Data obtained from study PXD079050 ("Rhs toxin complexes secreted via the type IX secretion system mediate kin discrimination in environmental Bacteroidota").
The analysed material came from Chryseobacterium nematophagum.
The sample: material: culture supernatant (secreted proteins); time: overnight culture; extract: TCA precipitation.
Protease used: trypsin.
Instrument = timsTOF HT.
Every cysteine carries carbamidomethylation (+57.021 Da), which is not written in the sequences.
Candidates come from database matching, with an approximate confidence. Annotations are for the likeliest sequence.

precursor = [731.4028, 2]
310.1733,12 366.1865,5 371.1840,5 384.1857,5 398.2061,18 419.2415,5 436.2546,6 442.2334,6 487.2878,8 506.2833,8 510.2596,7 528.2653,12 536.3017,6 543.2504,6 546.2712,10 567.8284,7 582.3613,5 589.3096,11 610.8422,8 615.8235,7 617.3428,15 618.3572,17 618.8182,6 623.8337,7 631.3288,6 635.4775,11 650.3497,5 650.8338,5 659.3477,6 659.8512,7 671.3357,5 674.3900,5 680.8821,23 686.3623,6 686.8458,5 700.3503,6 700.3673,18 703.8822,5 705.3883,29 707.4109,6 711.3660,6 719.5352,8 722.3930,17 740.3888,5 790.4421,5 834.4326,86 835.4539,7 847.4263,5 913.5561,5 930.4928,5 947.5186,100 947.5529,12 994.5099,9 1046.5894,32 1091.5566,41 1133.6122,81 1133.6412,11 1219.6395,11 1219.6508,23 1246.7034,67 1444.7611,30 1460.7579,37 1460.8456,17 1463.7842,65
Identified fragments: y5 (618.3572), y6 +S (705.3883), y7 +E (834.4326), y8 +I (947.5186), y9 +V (1046.5894), y10 +S (1133.6122), y11 +I (1246.7034), y12++ +N (680.8821), y8-NH3 (930.4928), b4-H2O (398.2061), b7-NH3 (740.3888), precursor-H2O++ (722.3930)
Hits:
1) TNISVIESSIKRN(+0.98) [95%]
Elemental formula: C61H108N18O23
Precursor mass error: +5.2 ppm
Matched intensity: 46%
Measured neutral mass: 1460.791 Da